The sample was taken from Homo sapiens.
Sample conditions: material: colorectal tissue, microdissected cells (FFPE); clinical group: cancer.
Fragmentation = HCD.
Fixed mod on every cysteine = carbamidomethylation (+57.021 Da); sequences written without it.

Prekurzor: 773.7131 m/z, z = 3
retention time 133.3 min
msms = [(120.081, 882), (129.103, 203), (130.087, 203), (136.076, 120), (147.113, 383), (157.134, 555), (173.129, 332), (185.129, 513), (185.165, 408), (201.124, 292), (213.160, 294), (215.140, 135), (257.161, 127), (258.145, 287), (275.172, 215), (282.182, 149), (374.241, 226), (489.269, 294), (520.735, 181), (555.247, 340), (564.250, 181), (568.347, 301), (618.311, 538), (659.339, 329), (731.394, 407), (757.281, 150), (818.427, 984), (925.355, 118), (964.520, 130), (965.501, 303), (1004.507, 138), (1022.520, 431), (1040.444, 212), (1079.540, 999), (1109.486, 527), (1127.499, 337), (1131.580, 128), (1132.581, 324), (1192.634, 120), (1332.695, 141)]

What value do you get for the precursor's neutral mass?
2318.117 Da = 3 × (m/z − 1.00728).

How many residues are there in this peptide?
Its length is 22 residues.

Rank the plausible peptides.
ALVSSHSDNESLGGFSIEDVQK
Match probability: 0.99
Close rivals: n/a

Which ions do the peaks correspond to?
m/z 120.081: imm. F
m/z 129.103: y1-H2O
m/z 130.087: y1-NH3
m/z 147.113: y1
m/z 157.134: a2
m/z 173.129: int. SL-CO
m/z 185.129: b2
m/z 185.165: int. LV-CO
m/z 201.124: int. SL
m/z 213.160: int. LV
m/z 257.161: y2-H2O
m/z 258.145: y2-NH3
m/z 275.172: y2
m/z 374.241: y3
m/z 489.269: y4
m/z 520.735: b10^2+
m/z 555.247: b11-H2O^2+
m/z 564.250: b11^2+
m/z 618.311: y5
m/z 731.394: y6
m/z 818.427: y7
m/z 965.501: y8
m/z 1004.507: y9-H2O
m/z 1022.520: y9
m/z 1079.540: y10
m/z 1109.486: b11-H2O
m/z 1127.499: b11
m/z 1192.634: y11